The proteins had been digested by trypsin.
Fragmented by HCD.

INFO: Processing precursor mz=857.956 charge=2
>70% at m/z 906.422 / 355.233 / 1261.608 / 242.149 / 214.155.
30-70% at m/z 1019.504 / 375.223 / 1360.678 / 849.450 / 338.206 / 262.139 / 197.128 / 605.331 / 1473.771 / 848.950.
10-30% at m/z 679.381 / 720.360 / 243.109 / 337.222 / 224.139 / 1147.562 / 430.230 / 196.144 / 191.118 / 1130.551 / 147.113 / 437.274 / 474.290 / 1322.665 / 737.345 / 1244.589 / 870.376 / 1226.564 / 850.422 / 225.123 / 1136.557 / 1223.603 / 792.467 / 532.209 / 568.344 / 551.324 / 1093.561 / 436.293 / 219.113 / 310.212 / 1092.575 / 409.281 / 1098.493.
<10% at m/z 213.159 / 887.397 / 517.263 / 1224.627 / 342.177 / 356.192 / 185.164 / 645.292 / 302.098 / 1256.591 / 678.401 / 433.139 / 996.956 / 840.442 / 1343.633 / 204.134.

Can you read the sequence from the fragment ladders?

The 2+ precursor at m/z 857.956 corresponds to a neutral mass of 1713.897 Da.

y ions in order from the C-terminus, measured from water plus a proton (19.018):
y1 147.113: +128.095 = K
y2 262.139: +115.026 = D
y3 375.223: +113.084 = L/I
y4 474.290: +99.067 = V
y5 605.331: +131.041 = M
y6 720.360: +115.029 = D
y ion 906.422: +186.062 = tentatively W, or A + D, or E + G, order unknown
y ion 1019.504: +113.082 = L/I
y ion 1147.562: +128.058 = Q
y ion 1261.608: +114.046 = N
y ion 1360.678: +99.070 = V
y ion 1473.771: +113.093 = L/I
Remaining mass between the last y ion and MH+: 241.13 = tentatively L/I + Q, order unknown

b-ion series, N-terminus onward, starting at 1.007 (a proton):
b2 242.149: +241.142 = tentatively L/I + Q, order unknown
b3 355.233: +113.084 = L/I
b5 568.344: +213.111 = tentatively G + R, or N + V, order unknown

That gives [241.142]LVNQL[186.062]DMVLDK; these steps do not settle the rest. I and L are not distinguished.

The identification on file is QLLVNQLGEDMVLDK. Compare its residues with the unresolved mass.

241.142: QL, 241.143 by calculation
186.062: GE, 186.064 by calculation
The peptide's calculated mass is 1713.897 Da.

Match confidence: high, 99%
Ion assignments:
ion	m/z
y1	147.113
internal LV-CO	185.164
internal LV	213.159
a2	214.155
b2-H2O	224.139
b2-NH3	225.123
b2	242.149
internal NQ	243.109
y2	262.139
internal GED	302.098
b3-H2O	337.222
b3-NH3	338.206
internal VNQ	342.177
b3	355.233
internal NQL	356.192
y3	375.223
internal GEDM	433.139
b4-H2O	436.293
b4-NH3	437.274
y4	474.290
b5-NH3	551.324
b5	568.344
y5	605.331
b6-NH3	679.381
y6	720.360
b7-NH3	792.467
p-H2O^2+	848.950
p-H2O^2+ isotope	849.450
y8	906.422
y9	1019.504
b10-H2O	1092.575
y10	1147.562
b11-H2O	1223.603
y11-NH3	1244.589
y11	1261.608
b12-H2O	1322.665
y12	1360.678
y13	1473.771
Probable co-eluting peptide: AFYAEYTAYHTMFGAIGYSPEGK (3+), giving y2 204.134, b2 219.113, y4 430.230, y5 517.263, y7 737.345, y12 1256.591